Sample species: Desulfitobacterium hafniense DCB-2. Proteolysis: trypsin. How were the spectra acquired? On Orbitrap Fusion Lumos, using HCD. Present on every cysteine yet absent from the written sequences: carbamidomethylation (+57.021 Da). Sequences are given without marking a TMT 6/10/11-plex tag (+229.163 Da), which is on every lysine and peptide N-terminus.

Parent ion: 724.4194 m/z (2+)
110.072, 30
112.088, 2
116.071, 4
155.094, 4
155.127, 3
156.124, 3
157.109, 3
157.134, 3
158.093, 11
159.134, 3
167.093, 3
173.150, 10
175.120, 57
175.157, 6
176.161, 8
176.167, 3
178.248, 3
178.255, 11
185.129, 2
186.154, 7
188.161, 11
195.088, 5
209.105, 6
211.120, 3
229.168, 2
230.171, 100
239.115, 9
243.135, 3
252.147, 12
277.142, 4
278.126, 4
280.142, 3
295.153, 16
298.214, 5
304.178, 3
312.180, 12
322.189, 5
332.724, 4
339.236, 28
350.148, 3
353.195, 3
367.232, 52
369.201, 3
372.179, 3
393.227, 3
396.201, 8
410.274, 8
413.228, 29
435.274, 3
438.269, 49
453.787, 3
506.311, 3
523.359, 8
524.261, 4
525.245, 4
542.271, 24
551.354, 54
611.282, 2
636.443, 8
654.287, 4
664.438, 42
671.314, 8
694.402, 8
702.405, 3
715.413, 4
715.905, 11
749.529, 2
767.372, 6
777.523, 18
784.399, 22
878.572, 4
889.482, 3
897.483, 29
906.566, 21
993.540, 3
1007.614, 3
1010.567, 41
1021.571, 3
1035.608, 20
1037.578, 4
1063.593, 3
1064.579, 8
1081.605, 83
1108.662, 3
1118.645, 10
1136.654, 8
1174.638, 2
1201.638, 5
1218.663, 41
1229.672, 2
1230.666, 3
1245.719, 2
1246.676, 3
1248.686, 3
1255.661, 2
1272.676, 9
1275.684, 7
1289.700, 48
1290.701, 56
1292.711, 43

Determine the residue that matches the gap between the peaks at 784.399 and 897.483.
Between the peaks lies a gap of 113.084, matching leucine or isoleucine (L/I), for which the residue mass is 113.084.

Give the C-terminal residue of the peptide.
R, that is, arginine.

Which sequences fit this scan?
{"HALIIEETHR": "confident"}

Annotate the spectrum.
110.07	Imm-H
112.09	Imm-R-NH3
157.11	y1-H2O+
157.13	int. AL-CO
158.09	y1-NH3+
175.12	y1+
185.13	int. AL
211.12	int. TH-CO
230.17	tag ion
239.12	int. TH
243.14	int. IE
295.15	y2-NH3+
298.21	int. ALI
312.18	y2+
339.24	a1+
367.23	b1+
372.18	int. IEE
396.20	y3-NH3+
410.27	a2+
413.23	y3+
438.27	b2+
453.79	b6++
523.36	a3+
524.26	y4-H2O+
525.25	y4-NH3+
542.27	y4+
551.35	b3+
636.44	a4+
654.29	y5-NH3+
664.44	b4+
671.31	y5+
715.41	parent-H2O++
715.91	parent-NH3++
749.53	a5+
767.37	y6-NH3+
777.52	b5+
784.40	y6+
878.57	a6+
897.48	y7+
906.57	b6+
993.54	y8-NH3+
1007.61	a7+
1010.57	y8+
1035.61	b7+
1063.59	y9-H2O+
1064.58	y9-NH3+
1081.61	y9+
1108.66	a8+
1118.65	b8-H2O+
1136.65	b8+

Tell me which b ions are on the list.
b1, b2, b3, b4, b5, b6, b7 and b8.